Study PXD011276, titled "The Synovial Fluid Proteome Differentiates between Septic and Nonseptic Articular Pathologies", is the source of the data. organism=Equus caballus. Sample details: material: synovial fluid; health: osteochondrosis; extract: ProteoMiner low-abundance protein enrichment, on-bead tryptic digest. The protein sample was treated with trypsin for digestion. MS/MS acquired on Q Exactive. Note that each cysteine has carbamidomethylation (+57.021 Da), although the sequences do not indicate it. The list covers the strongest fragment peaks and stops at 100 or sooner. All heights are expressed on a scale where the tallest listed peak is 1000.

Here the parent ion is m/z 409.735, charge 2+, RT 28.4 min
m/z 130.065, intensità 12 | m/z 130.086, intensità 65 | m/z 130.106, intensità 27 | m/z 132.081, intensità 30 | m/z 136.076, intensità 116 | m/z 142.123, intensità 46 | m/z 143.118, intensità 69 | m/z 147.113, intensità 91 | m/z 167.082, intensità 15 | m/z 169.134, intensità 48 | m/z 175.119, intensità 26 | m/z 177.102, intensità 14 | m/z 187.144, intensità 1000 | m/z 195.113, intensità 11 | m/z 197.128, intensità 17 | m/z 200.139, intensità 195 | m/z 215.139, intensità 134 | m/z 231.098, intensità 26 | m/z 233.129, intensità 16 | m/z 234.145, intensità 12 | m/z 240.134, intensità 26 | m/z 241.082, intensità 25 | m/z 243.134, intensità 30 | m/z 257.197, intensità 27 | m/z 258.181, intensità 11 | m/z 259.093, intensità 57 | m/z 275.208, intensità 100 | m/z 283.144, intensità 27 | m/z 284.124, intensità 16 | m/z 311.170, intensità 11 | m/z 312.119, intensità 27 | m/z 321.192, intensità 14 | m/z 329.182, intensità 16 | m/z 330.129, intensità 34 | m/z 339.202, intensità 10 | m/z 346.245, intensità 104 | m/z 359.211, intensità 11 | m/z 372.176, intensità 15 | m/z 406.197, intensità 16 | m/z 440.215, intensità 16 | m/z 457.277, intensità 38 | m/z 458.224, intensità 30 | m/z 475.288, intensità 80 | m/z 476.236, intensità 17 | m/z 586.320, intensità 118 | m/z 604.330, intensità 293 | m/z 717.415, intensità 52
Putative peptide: TLEEAKK
Estimated confidence: 0.99
Formula: C35H63N9O13
Calculated mass: 817.4545 Da
Matched intensity: 82%
Bonds covered: 6 of 6
Protein match: Clusterin (CLU, Q29482)
Residues: 72-78
Cleavage: one end was not made by the enzyme
Marked peaks: y1-NH3 (130.086) | y1 (147.113) | a2 (187.144) | b2-H2O (197.128) | internal AK (200.139) | b2 (215.139) | internal EE-CO (231.098) | internal EE-H2O (241.082) | internal LE (243.134) | y2-H2O (257.197) | y2-NH3 (258.181) | internal EE (259.093) | y2 (275.208) | internal EAK-H2O (311.170) | internal EEA-H2O (312.119) | internal EAK (329.182) | internal EEA (330.129) | y3 (346.245) | y6++ (359.211) | internal LEE (372.176) | y4-H2O (457.277) | internal EEAK (458.224) | y4 (475.288) | y5-H2O (586.320) | y5 (604.330) | y6 (717.415)